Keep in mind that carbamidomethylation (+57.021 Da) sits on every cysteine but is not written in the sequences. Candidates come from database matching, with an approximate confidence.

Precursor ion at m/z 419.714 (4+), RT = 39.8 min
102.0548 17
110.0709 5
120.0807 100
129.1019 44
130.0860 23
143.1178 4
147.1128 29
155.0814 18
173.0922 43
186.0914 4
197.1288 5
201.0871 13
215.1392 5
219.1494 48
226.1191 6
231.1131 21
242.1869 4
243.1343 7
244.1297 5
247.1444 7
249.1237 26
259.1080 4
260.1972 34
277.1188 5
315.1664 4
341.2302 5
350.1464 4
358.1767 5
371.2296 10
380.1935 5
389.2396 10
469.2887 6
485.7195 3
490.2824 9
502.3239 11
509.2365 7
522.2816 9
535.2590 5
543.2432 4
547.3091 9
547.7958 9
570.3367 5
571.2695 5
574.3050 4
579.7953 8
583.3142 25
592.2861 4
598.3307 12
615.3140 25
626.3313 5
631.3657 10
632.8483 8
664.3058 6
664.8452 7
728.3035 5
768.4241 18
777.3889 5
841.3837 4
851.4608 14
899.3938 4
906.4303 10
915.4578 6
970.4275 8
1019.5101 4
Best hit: AEFVADKM(ox)HEIELK
How sure: secure
Explained intensity: 78%
Cleavages seen: 12 of 13
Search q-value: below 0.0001
Protein: GYF domain-containing protein (KIW84_076767, A0A9D4VXE0)
Position in protein: 168-181
Species: Pisum sativum
Observed mass: 1674.827 Da
Ion assignments:
147.1128,y_1+
260.1972,y_2+
389.2396,y_3+
502.3239,y_4+
631.3657,y_5+
768.4241,y_6+
915.4578,y_7+
522.2816,y_8++
579.7953,y_9++
615.3140,y_10++
664.8452,y_11++
201.0871,b_2+
129.1019,y_1-H2O+
130.0860,y_1-NH3+
242.1869,y_2-H2O+
371.2296,y_3-H2O+
851.4608,y_7-CH4SO+
490.2824,y_8-CH4SO++
547.7958,y_9-CH4SO++
583.3142,y_10-CH4SO++
632.8483,y_11-CH4SO++
173.0922,a_2+
215.1392,int(EI-CO)
219.1494,int(FV-CO)
243.1343,int(EI)
244.1297,int(DK)
247.1444,int(FV)
249.1237,int(EF-CO)
259.1080,int(EF-H2O)
277.1188,int(EF)
315.1664,int(ADK)
380.1935,int(HEI)
509.2365,int(HEIE)
102.0548,immonium E
110.0709,immonium H
120.0807,immonium F

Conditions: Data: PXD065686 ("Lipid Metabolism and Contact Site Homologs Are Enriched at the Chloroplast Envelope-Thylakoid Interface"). Source species: Lathyrus oleraceus. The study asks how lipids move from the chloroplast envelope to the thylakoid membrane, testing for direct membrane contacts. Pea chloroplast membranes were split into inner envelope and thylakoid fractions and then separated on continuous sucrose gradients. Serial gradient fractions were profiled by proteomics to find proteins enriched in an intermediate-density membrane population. Conditions of this sample: material: chloroplast membrane fraction; extract: sucrose gradient membrane fraction, in-gel tryptic digest. Protease for the digest: trypsin. The instrument used was Orbitrap Eclipse.